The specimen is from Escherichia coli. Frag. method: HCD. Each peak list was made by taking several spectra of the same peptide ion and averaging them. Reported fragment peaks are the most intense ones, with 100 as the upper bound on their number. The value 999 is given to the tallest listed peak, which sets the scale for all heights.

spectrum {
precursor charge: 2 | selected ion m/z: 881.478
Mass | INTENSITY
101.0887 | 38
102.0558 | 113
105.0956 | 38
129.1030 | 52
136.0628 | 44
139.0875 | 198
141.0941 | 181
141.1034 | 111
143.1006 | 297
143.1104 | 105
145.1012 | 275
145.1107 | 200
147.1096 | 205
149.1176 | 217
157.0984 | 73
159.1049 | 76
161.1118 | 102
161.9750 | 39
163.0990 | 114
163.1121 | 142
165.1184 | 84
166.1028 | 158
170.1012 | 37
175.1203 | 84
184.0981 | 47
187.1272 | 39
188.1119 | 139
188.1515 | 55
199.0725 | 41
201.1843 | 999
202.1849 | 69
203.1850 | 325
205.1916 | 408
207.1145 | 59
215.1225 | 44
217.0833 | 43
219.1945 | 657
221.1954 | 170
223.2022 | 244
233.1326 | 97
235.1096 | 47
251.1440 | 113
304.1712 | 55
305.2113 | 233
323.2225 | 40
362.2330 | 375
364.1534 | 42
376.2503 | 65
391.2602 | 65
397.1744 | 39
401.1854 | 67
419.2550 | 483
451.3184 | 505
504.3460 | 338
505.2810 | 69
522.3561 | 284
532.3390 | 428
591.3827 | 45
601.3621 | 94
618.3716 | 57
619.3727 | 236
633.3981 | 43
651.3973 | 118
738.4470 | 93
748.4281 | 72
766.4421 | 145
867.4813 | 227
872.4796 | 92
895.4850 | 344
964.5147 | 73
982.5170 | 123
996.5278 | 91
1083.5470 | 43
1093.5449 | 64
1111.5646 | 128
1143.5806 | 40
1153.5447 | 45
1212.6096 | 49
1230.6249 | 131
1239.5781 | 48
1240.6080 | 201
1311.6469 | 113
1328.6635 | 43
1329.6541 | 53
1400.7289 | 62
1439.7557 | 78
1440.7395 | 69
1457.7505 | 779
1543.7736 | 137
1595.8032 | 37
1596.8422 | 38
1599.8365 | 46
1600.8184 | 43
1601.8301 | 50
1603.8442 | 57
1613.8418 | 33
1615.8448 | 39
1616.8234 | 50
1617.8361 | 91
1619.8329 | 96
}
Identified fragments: y1 +K(itraq8) (451.3184), y2 +A (522.3561), y3 +E (651.3973), y5 +SE (867.4813), y6 +E (996.5278), y7 +F (1143.5806), y8 +S (1230.6249), y10 +GI (1400.7289), b1 +(itraq8)-G (362.2330), b2 +G (419.2550), b3 +I (532.3390), b4 +S (619.3727), b5 +F (766.4421), b6 +E (895.4850), b7 +S (982.5170), b8 +E (1111.5646), b9 +E (1240.6080), b10 +A (1311.6469), y3-H2O (633.3981), y8-H2O (1212.6096), b4-H2O (601.3621), b5-H2O (748.4281), b7-H2O (964.5147), b8-H2O (1093.5449), a2 (391.2602), a3 (504.3460), a4 (591.3827), a5 (738.4470), precursor-H2O++ (872.4796), int. SFE (364.1534), Imm-E (102.0558), tag ion (305.2113)
Possible sequences:
#1 (itraq8)-GGISFESEEAK(itraq8), very high
Modified residues: an iTRAQ 8-plex tag on the N-terminus and an iTRAQ 8-plex tag on K11 | Theoretical neutral mass: 1760.9406 Da | Matched intensity: 38% | Protein match: Ribonuclease R (rnr, P21499) | Protein positions: 425-435 | Organism: Escherichia coli | Stretches of unproven order: none